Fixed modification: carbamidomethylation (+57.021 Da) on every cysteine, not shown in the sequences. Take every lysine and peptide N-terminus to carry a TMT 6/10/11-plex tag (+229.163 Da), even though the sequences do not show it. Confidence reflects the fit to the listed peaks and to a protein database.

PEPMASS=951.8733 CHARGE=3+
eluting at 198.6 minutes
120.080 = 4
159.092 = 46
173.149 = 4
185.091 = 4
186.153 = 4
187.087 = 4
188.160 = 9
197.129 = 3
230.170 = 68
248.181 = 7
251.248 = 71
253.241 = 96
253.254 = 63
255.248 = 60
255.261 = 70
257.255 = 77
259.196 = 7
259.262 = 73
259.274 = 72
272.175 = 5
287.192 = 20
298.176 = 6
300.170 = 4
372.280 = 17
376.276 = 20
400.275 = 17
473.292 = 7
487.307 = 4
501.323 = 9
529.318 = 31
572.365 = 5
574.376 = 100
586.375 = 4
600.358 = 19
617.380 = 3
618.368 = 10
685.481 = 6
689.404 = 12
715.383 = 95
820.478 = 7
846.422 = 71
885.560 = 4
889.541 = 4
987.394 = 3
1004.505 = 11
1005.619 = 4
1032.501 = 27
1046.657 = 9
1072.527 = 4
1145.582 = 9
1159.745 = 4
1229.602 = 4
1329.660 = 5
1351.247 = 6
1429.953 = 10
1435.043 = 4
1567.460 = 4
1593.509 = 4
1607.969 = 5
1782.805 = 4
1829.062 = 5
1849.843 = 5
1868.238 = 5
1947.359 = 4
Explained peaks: imm(F) = 120.080; imm(W) = 159.092; whole tag = 230.170; a1 = 259.196; b1 = 287.192; a2 = 372.280; y1 = 376.276; b2 = 400.275; a3 = 501.323; b3 = 529.318; a4 = 572.365; y3 = 574.376; internal IKD = 586.375; b4 = 600.358; y4 = 689.404; b5 = 715.383; b6 = 846.422; a7 = 1004.505; b7 = 1032.501; y5 = 1046.657; b8 = 1145.582; y6 = 1159.745; b9-NH3 = 1229.602; b10-H2O = 1329.660; y10 = 1607.969
Sequence: GIEAN(deam)MWLTTLSFIKDPTK
How sure: near certain, 99%
Bond coverage: 14 of 18
From protein: Vitellogenin domain-containing protein (MGAL_10B076141, A0A8B6HLJ4)
Location: 405-423
Protein's organism: Mytilus galloprovincialis
Residues the ladder does not order: T10-F13, P17-T18

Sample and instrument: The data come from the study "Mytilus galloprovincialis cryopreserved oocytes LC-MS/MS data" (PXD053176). The sample under study is from Mytilus galloprovincialis. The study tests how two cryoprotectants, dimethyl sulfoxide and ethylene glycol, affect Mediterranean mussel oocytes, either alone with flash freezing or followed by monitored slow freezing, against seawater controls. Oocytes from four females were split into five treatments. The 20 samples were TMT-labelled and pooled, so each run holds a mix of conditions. The sample: material: oocytes; multiplexed conditions: seawater control, DMSO 1.5 M, ethylene glycol 1.5 M, each cryoprotectant with flash freezing or monitored slow freezing; fraction: 8. The peptides come from proteins digested with trypsin. The peptides were measured on LTQ Orbitrap Elite.